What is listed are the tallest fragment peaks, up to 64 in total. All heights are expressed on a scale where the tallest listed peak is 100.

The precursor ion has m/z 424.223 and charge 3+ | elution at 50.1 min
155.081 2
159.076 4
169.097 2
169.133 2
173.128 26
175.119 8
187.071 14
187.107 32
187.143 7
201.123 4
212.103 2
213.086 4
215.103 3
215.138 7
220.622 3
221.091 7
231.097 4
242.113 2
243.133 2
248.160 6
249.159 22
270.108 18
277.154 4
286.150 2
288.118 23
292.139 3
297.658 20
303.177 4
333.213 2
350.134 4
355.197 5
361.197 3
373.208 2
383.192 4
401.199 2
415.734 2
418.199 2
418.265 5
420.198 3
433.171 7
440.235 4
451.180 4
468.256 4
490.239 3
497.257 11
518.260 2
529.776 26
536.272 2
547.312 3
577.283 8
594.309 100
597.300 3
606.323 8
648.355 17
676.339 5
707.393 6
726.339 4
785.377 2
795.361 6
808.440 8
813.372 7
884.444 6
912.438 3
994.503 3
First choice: IYGETIPGHQR
Confidence: 0.99
Modified residues: none
Theoretical neutral mass: 1269.6466 Da
Explained intensity: 50%
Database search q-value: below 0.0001
From protein: Succinate-semialdehyde dehydrogenase (gabD-2, Q5LN84)
Protein positions: 146-156
Observed mass: 1269.647 Da
Assigned peaks:
175.12: y1
220.62: y3²⁺
249.16: a2
270.11: int(GET-H2O)
277.15: b2
286.15: y2-NH3
288.12: int(GET)
292.14: int(PGH)
297.66: y5²⁺
303.18: y2
350.13: int(YGE)
401.20: int(GETI)
420.20: int(PGHQ)
440.24: y3
451.18: int(YGET)
497.26: y4
577.28: y5-NH3
594.31: y5
707.39: y6
808.44: y7
994.50: y9

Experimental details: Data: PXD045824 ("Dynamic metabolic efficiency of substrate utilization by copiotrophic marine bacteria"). Species in the dataset: Alteromonas macleodii and Ruegeria pomeroyi DSS-3. The sample: strain: DSS-3; material: cells; medium: acetate. The protease here was trypsin. The instrument was Orbitrap Fusion.